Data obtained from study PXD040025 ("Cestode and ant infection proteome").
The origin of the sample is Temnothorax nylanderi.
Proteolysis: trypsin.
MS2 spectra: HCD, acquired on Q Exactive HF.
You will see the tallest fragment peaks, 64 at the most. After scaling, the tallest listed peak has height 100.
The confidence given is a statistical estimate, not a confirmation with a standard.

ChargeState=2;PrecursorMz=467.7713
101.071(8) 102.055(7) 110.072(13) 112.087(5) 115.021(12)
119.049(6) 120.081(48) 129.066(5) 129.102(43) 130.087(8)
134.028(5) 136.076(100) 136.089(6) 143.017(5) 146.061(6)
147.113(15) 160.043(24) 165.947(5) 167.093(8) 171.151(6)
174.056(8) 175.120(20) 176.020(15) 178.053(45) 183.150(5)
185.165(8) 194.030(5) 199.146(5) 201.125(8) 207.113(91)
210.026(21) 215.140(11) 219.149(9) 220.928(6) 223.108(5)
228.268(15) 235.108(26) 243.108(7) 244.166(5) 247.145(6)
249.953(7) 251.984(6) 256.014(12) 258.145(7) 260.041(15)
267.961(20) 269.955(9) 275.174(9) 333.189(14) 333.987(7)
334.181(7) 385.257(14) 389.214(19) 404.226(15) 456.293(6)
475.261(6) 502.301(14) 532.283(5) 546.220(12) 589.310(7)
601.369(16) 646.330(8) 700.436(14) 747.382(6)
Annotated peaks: 101.07 (immonium Q); 120.08 (immonium F); 129.10 (y1-H2O); 130.09 (y1-NH3); 147.11 (y1); 207.11 (a2); 235.11 (b2); 258.15 (y2-NH3); 275.17 (y2); 334.18 (b3); 389.21 (y3); 502.30 (y4); 601.37 (y5); 700.44 (y6)
Top hit: SFVVINQK
Match confidence: confident, 99%
Formula: C43H71N11O12 | Calculated monoisotopic mass: 933.5284 Da | Mass error: -0.3 ppm | Explained intensity: 36% | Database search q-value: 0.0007 | Residues whose order the peaks leave open: S1-F2